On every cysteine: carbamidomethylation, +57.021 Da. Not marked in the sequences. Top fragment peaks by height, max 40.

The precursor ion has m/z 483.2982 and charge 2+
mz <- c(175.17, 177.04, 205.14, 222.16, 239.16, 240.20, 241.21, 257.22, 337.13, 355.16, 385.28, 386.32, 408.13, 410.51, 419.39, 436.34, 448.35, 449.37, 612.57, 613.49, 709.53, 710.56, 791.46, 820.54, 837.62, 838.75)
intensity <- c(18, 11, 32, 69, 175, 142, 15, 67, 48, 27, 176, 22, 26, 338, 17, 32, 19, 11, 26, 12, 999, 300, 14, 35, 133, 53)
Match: KQPQVPIR (almost certain, 99%)
Mods: none
Theoretical neutral mass: 964.5818 Da
Mass error: +0.0 ppm
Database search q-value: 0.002
Protein: Uncharacterized protein YtfP (ytfP, Q795R8)
Species: Bacillus subtilis
Neutral mass: 964.582 Da
Order not fixed by the main ion series: Q4-V5, P6-I7
Interpreted peaks: 175.17 y1, 239.16 b2-H2O, 257.22 b2, 337.13 b3-NH3, 355.16 y6²⁺, 385.28 y3, 386.32 y3+i, 612.57 y5, 613.49 y5+i, 709.53 y6, 710.56 y6+i, 791.46 b7, 820.54 y7-NH3, 837.62 y7, 838.75 y7+i

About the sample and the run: Organism: Bacillus subtilis subsp. subtilis str. 168. FLAG-tagged protein pulled down with anti-FLAG M2 beads from LB-grown cells, SDS-PAGE, in-gel trypsin digestion, C18 cleanup; Easy-nLC 1200, 50 cm C18 column, 60 min gradient, Q Exactive Plus, HCD, label-free. Digestion of the proteins employed trypsin. Tandem mass spectra were obtained on Q Exactive Plus. Fragment tolerance: 0.5 m/z.